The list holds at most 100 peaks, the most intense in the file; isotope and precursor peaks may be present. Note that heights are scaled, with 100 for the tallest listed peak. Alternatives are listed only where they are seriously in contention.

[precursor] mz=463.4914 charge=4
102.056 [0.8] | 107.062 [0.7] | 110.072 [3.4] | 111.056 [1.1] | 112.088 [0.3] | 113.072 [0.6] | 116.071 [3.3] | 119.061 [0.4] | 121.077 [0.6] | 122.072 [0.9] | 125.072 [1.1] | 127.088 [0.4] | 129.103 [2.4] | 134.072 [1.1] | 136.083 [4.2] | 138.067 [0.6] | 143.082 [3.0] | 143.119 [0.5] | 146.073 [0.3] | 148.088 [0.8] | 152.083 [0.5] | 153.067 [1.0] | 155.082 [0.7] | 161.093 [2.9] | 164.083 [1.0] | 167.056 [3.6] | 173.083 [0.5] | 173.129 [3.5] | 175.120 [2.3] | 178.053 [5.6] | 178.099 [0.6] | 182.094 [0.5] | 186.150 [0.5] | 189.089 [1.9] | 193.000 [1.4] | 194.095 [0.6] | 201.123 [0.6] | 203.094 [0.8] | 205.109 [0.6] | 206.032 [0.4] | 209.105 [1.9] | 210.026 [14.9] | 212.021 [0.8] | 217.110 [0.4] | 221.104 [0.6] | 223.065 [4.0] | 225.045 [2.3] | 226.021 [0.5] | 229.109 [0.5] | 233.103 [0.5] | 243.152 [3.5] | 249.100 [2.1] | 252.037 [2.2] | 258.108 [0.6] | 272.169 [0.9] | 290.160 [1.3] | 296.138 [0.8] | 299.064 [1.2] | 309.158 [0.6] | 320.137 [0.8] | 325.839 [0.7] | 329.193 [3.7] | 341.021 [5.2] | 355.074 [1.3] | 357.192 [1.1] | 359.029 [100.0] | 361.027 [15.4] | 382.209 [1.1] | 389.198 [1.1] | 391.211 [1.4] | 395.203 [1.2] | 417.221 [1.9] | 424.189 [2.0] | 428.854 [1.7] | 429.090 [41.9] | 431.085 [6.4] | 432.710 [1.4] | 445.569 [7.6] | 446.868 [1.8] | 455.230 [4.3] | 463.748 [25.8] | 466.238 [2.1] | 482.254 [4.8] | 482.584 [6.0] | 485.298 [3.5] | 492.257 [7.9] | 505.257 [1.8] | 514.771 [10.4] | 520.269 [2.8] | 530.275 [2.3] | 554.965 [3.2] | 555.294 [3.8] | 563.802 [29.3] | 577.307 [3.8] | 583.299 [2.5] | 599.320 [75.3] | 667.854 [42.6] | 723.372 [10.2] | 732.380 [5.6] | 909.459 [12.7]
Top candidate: STSLQHAVTPTQDRGPR, probability 99%
Molecular formula: C76H127N27O27
Precursor error: -1.6 ppm
Matched intensity: 41%
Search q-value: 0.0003
Source protein: Protein ENHANCED DISEASE RESISTANCE 2 C-terminal domain-containing protein (CHLRE_04g221050v5, A0A2K3DUC1)
Observed mass: 1849.936 Da
Order not shown by the fragments: S1-T2, S3-L4, V8-D13
Peak annotations:
- 110.072: imm(H)
- 112.088: imm(R-NH3)
- 127.088: int. GP-CO
- 155.082: int. GP
- 161.093: a2
- 173.129: int. SL-CO
- 175.120: y1
- 189.089: b2
- 201.123: int. SL
- 209.105: int. HA
- 243.152: y4++
- 258.108: b3-H2O
- 272.169: y2
- 329.193: y3
- 389.198: b4
- 445.569: y12+++
- 455.230: y8-NH3++
- 485.298: y4
- 505.257: y9-H2O++
- 554.965: y15+++
- 555.294: y10-NH3++
- 563.802: y10++
- 583.299: y5-NH3
- 599.320: y11++
- 667.854: y12++
- 723.372: y13-NH3++
- 909.459: y8-NH3

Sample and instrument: Organism of origin: Chlamydomonas reinhardtii. Experimental condition: material: isolated lipid droplets; treatment: nitrogen starvation; genotype: wild type. Digestion: trypsin. The experiment used Q Exactive HF as its mass spectrometer.